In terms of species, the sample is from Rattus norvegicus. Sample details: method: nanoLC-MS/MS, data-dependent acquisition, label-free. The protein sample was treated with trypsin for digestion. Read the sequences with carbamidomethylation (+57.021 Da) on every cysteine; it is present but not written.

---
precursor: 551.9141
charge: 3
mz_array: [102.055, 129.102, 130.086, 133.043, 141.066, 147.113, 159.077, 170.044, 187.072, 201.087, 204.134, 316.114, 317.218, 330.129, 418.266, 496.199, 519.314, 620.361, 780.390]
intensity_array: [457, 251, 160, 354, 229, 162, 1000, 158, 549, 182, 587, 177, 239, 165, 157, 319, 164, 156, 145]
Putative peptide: DAEEAATGECTTTLGK (very strong)
Calculated monoisotopic mass: 1652.7199 Da
Share of listed intensity explained: 87%
Bonds covered: 9 of 15
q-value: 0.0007
Order not fixed by the main ion series: D1-A2, E4-E9
Fragment ions: 102.06 [imm E]; 129.10 [y1-H2O]; 130.09 [y1-NH3]; 133.04 [imm C(cam)]; 147.11 [y1]; 159.08 [a2]; 187.07 [b2]; 201.09 [int AE]; 204.13 [y2]; 316.11 [b3]; 317.22 [y3]; 330.13 [int AEE]; 418.27 [y4]; 519.31 [y5]; 620.36 [y6]; 780.39 [y7]